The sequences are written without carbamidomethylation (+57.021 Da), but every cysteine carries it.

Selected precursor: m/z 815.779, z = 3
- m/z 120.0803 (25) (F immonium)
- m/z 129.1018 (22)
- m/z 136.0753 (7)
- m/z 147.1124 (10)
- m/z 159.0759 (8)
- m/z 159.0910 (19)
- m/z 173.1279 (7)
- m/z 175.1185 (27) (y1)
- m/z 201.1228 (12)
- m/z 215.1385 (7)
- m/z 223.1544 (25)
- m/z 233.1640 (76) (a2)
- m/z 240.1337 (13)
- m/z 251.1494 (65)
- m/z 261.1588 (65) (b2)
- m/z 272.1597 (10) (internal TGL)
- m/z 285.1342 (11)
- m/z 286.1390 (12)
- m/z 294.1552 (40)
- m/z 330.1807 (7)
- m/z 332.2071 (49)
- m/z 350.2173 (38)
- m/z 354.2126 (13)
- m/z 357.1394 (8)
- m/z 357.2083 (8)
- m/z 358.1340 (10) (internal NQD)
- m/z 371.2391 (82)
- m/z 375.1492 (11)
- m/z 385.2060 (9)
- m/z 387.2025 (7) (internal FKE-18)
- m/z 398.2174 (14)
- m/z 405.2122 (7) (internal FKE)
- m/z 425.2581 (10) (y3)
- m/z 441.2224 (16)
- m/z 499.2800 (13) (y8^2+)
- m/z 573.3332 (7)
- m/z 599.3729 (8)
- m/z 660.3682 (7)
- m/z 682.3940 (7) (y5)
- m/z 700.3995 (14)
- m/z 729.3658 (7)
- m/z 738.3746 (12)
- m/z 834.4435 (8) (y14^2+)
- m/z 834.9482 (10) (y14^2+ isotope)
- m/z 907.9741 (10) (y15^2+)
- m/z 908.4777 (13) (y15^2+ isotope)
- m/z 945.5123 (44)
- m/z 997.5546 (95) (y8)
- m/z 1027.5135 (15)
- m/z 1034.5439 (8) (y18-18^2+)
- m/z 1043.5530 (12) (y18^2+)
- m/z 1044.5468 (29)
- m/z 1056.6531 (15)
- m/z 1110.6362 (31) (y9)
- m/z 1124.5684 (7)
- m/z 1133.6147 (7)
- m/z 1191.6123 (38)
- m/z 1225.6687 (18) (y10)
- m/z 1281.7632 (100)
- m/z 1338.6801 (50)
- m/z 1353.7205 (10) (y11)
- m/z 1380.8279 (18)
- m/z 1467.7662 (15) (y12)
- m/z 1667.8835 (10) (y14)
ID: LFVTGLFSLNQDIPAFKEHLR
How sure: 0.99
Modifications: none
Molecular formula: C115H177N29O30
Intensity explained: 36%
Cleavages seen: 12 of 20
Source protein: Exportin-1 (XPO1, O14980)
Stretches of unproven order: L1-F2, T4-L6, S8-L9, P14-F16, K17-E18, H19-L20

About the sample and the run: Material from Homo sapiens was analysed. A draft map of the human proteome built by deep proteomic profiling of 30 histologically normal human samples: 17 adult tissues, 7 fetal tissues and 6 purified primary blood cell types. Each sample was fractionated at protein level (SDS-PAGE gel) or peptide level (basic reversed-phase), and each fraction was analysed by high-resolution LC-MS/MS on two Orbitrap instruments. Recorded for this sample: clinical group: histologically normal; time: fetal; material: testis; extract: basic reversed-phase peptide fractionation; method: basic reversed-phase fractionation, LTQ Orbitrap Elite; fraction: 04. The proteins had been digested by trypsin. The experiment used HCD for fragmentation.